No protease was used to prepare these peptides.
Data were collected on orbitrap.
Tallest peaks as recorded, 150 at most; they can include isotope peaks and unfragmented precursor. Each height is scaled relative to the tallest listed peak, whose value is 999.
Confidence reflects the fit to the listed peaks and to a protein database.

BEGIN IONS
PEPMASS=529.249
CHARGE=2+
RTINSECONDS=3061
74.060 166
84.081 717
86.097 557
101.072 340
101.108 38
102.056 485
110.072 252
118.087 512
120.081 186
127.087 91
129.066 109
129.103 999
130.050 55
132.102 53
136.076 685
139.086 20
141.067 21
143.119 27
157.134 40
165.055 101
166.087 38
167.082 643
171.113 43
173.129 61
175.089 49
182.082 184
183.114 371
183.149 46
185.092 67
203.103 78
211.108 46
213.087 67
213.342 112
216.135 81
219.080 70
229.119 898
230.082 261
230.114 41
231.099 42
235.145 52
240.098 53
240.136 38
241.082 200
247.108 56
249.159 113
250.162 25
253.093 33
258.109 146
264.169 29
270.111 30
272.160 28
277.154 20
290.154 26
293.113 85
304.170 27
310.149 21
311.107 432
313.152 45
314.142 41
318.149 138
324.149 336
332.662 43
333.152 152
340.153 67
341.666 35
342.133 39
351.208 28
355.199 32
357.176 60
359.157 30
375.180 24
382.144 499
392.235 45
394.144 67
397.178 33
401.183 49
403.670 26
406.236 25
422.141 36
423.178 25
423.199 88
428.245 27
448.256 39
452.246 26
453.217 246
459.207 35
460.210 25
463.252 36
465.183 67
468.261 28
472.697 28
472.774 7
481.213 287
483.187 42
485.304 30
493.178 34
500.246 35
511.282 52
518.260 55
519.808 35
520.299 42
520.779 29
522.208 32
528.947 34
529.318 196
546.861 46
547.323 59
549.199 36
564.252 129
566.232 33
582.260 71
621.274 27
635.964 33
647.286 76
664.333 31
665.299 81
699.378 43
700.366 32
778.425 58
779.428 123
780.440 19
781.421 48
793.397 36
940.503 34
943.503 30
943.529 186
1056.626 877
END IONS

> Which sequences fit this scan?
YM(+15.99)AVTTQEV
Conf.: 0.99

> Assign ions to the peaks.
118.087 y1 | 311.107 b2 | 382.144 b3 | 481.213 b4 | 582.260 b5 | 229.119 y2-H2O | 357.176 y3-H2O | 459.207 y4-NH3 | 247.108 b2-CH4SO | 518.260 b5-CH4SO | 564.252 b5-H2O | 665.299 b6-H2O | 453.217 a4 | 272.160 int(AVT) | 318.149 int(M(+15.99)AV) | 359.157 int(TQE) | 74.060 immonium T | 101.072 immonium Q | 102.056 immonium E | 136.076 immonium Y

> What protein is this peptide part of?
Non-homologous end-joining factor 1 (NHEJ1, Q9H9Q4), residues 218 to 226.

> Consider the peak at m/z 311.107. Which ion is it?
m/z 311.107 is assigned as b2, that is, the first 2 residues (YM), charge 1+.